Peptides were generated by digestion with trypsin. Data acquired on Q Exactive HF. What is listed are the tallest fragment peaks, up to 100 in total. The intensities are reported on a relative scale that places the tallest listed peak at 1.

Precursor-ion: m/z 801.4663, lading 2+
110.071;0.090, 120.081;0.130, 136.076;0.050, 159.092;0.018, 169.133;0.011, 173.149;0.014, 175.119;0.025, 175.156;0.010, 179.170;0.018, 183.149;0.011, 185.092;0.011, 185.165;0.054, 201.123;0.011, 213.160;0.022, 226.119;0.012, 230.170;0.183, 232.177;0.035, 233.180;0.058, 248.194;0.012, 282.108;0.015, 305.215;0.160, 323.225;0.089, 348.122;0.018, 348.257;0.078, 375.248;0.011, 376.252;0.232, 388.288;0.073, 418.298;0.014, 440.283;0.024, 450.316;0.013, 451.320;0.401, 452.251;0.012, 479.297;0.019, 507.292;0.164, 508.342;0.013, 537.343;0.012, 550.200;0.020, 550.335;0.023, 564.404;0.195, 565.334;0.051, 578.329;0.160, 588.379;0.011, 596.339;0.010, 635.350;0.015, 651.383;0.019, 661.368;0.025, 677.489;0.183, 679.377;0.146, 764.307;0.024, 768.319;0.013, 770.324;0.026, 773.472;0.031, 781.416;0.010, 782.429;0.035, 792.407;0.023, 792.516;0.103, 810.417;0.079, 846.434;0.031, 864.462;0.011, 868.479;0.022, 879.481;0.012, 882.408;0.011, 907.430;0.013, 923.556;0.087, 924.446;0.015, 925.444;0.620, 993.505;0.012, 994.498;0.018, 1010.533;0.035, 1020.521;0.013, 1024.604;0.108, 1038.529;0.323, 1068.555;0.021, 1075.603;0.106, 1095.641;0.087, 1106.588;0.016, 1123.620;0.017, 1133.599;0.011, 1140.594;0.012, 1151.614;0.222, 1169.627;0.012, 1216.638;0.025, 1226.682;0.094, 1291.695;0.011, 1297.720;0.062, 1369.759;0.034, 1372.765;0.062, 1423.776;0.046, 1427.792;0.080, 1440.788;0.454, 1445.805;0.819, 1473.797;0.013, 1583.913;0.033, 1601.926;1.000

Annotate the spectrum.
* 451.320 = y(1)+
* 564.404 = y(2)+
* 677.489 = y(3)+
* 792.516 = y(4)+
* 923.556 = y(5)+
* 1024.604 = y(6)+
* 1095.641 = y(7)+
* 1226.682 = y(8)+
* 376.252 = b(1)+
* 507.292 = b(2)+
* 578.329 = b(3)+
* 679.377 = b(4)+
* 810.417 = b(5)+
* 925.444 = b(6)+
* 1038.529 = b(7)+
* 1151.614 = b(8)+
* 661.368 = b(4)-H2O+
* 792.407 = b(5)-H2O+
* 907.430 = b(6)-H2O+
* 1020.521 = b(7)-H2O+
* 1133.599 = b(8)-H2O+
* 348.257 = a(1)+
* 479.297 = a(2)+
* 550.335 = a(3)+
* 651.383 = a(4)+
* 1010.533 = a(7)+
* 1123.620 = a(8)+
* 1601.926 = parent+
* 348.122 = internal TMD
* 305.215 = whole tag

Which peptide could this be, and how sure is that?
[+304.2071]-AMATMDIIK[+304.2071] (0.99)

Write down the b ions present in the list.
b1, b2, b3, b4, b5, b6, b7 and b8.

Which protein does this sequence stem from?
Succinate--CoA ligase [ADP-forming] subunit beta, mitochondrial (Sucla2, A0A8I6A1U8), residues 316 to 324.

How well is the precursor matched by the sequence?
Taking 801.4662 as the calculated m/z, the error equals +0.2 ppm.

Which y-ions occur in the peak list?
y1, y2, y3, y4, y5, y6, y7 and y8.